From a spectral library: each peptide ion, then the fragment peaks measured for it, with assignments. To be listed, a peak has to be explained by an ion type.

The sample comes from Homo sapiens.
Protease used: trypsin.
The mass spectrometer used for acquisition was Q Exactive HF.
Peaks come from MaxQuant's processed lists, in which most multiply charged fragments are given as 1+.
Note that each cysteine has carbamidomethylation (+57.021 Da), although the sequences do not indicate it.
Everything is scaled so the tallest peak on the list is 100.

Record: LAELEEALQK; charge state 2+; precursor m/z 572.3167
ion 101.071: 6 <imm. Q>
ion 102.055: 14 <imm. E>
ion 129.102: 10 <y1-H2O+>
ion 130.086: 9 <y1-NH3+>
ion 147.113: 21 <y1+>
ion 157.134: 95 <a2+>
ion 173.092: 6 <int AE-CO>
ion 185.129: 100 <b2+>
ion 201.087: 16 <int AE>
ion 215.139: 17 <int EL-CO>
ion 225.123: 11 <int EL-H2O>
ion 241.082: 3 <int EE-H2O>
ion 242.150: 5 <int LQ>
ion 243.134: 13 <int EL>
ion 257.161: 8 <y2-H2O+>
ion 258.145: 16 <y2-NH3+>
ion 259.092: 5 <int EE>
ion 275.171: 15 <y2+>
ion 286.176: 6 <a3+>
ion 312.119: 3 <int EEA-H2O>
ion 314.171: 45 <b3+>
ion 330.129: 8 <int EEA>
ion 354.166: 7 <int ELE-H2O>
ion 372.177: 4 <int ELE>
ion 388.255: 19 <y3+>
ion 399.260: 2 <a4+>
ion 427.255: 4 <b4+>
ion 443.214: 14 <int AELE>
ion 459.293: 31 <y4+>
ion 556.298: 4 <b5+>
ion 570.325: 6 <y5-H2O+>
ion 588.335: 40 <y5+>
ion 667.332: 2 <b6-H2O+>
ion 685.340: 6 <b6+>
ion 699.367: 12 <y6-H2O+>
ion 717.378: 62 <y6+>
ion 756.376: 3 <b7+>
ion 830.462: 69 <y7+>
ion 941.495: 19 <y8-H2O+>
ion 959.505: 81 <y8+>
ion 1030.542: 61 <y9+>
Confidence in the match: very strong, 99%

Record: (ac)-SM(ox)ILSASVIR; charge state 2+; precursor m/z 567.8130
ion 175.119: 19 <y1+>
ion 233.132: 5 <int M(ox)I-CO>
ion 259.075: 93 <b2-H2O+>
ion 261.127: 2 <int M(ox)I>
ion 271.176: 3 <y2-NH3+>
ion 277.086: 45 <b2+>
ion 362.175: 16 <a3+>
ion 372.159: 3 <b3-H2O+>
ion 390.170: 31 <b3+>
ion 474.304: 11 <y4+>
ion 503.254: 4 <b4+>
ion 545.341: 21 <y5+>
ion 632.374: 100 <y6+>
ion 727.448: 5 <y7-H2O+>
ion 745.458: 93 <y7+>
ion 858.542: 34 <y8+>
Confidence in the match: very strong, 99%